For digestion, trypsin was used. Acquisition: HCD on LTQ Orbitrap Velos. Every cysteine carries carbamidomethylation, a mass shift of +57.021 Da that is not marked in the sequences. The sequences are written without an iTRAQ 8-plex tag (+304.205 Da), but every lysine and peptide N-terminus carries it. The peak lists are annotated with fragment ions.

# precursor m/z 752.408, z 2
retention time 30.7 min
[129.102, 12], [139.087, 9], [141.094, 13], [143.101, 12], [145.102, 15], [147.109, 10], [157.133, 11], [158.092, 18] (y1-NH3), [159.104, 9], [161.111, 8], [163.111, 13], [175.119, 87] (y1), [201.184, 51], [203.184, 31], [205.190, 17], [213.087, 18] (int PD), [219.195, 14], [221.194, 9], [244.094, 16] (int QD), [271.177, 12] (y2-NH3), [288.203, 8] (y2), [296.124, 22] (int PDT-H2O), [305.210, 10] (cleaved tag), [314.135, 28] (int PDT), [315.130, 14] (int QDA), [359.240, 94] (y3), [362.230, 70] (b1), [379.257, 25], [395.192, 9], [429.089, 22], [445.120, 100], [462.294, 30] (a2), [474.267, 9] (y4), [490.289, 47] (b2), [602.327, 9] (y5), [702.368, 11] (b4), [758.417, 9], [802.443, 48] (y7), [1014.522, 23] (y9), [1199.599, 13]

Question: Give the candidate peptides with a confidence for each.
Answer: GQPDTVQDALR (0.99)